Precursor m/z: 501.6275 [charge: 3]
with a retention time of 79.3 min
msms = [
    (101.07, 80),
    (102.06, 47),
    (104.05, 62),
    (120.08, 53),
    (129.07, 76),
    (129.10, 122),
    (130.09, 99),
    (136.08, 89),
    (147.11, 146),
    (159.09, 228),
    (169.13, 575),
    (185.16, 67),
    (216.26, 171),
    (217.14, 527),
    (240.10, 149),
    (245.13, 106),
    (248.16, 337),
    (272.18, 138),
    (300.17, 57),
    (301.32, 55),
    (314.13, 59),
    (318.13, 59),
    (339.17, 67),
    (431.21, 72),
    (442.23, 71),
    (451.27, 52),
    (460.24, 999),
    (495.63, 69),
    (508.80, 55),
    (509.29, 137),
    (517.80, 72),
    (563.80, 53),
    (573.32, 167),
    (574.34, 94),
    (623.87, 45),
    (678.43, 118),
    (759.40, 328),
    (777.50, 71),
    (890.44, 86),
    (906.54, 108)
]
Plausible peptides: {"QQVLQEVYRVLK": "99%"}
Modifications: none | Chemical formula: C68H115N19O19 | Monoisotopic mass: 1501.8617 Da | Precursor error: -0.7 ppm | Bond coverage: 7 of 11 | Protein: Arsenite methyltransferase (As3mt, Q91WU5) | Position in protein: 166-177 | Protein's organism: Mus musculus
Fragment annotation: {"147.11": "y1", "678.43": "y5", "777.50": "y6", "906.54": "y7", "517.80": "y8^2+", "574.34": "y9^2+", "623.87": "y10^2+", "129.10": "y1-18", "130.09": "y1-17", "508.80": "y8-18^2+", "509.29": "y8-17^2+", "240.10": "b2-17", "339.17": "b3-17", "451.27": "b4-18", "563.80": "b9-18^2+", "101.07": "a1", "495.63": "prec-18^3+", "102.06": "E immonium", "136.08": "Y immonium"}
Further peaks fit a co-eluting peptide: LMWIPDTK/2 at m/z 502.27, with b2 245.13, y2 248.16, b3 431.21, y4 460.24, y5 573.32, y6 759.40, y7 890.44

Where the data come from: Derived from Mus musculus. Sample details: strain: C57BL/10J; extract: SDS lysate, MED FASP LysC and trypsin digest. Enzyme used for proteolysis: trypsin. Recorded with HCD fragmentation (instrument: Q Exactive HF).